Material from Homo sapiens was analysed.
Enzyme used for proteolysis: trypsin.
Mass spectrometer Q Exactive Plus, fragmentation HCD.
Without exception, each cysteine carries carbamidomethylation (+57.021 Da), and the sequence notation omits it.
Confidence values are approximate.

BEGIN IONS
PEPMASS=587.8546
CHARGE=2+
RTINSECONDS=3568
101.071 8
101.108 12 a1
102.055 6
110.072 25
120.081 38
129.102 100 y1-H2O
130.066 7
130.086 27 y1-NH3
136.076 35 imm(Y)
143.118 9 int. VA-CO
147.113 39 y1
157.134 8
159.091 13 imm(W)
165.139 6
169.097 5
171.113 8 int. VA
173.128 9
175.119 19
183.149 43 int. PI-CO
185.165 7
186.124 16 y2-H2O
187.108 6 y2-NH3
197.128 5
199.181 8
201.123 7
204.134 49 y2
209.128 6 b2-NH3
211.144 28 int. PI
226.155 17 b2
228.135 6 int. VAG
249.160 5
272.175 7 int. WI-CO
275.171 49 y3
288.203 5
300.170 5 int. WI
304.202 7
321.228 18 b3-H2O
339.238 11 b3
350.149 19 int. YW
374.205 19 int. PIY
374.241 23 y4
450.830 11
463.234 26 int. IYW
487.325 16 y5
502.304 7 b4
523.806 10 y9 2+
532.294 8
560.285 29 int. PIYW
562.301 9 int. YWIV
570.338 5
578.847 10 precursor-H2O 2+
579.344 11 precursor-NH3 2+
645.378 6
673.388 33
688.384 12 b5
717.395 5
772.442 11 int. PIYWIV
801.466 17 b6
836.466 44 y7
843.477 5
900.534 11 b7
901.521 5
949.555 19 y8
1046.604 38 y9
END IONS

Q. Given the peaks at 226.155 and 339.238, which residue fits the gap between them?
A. They sit 113.083 apart, and that matches leucine or isoleucine (L/I) (residue mass 113.084).

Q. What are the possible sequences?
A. KPIYWIVAGK
How sure: very strong
Close rivals: none in contention

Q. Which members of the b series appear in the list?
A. b2, b3, b4, b5, b6 and b7.

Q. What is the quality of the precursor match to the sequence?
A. The deviation from the calculated m/z of 587.8528 is +3.1 ppm.

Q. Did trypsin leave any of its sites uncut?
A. No missed cleavages.

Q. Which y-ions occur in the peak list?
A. y1, y2, y3, y4, y5, y7, y8 and y9.